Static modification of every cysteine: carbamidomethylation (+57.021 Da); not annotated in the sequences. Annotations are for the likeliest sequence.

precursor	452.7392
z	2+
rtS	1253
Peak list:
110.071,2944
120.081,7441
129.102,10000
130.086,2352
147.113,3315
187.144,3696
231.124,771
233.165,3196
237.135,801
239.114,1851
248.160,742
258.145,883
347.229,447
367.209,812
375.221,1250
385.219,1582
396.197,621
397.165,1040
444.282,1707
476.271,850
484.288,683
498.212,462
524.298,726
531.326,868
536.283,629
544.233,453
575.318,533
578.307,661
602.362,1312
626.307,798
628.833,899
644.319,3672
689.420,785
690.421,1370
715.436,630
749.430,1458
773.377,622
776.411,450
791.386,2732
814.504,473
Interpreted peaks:
m/z 110.07: H immonium
m/z 120.08: F immonium
m/z 129.10: y1-H2O+
m/z 130.09: y1-NH3+
m/z 147.11: y1+
m/z 233.17: a2+
m/z 237.14: int(VH)
m/z 239.11: int(HT)
m/z 248.16: y2+
m/z 367.21: y3-H2O+
m/z 385.22: y3+
m/z 396.20: y6++
m/z 397.17: int(CVH)
m/z 484.29: y4+
m/z 498.21: int(CVHT)
m/z 544.23: int(FCVH)
m/z 626.31: y5-H2O+
m/z 644.32: y5+
m/z 773.38: y6-H2O+
m/z 791.39: y6+
Peptide: LFCVHTK
Confidence: 0.99
Alternative assignments: -
Modifications: only the fixed ones | Precursor mass error: +0.2 ppm | Matched intensity: 69% | Observed mass: 903.464 Da | Residues whose order the peaks leave open: none

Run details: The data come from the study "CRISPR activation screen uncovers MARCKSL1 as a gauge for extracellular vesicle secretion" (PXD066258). In terms of species, the sample is from Homo sapiens. Digestion protease: trypsin. Frag. method: HCD.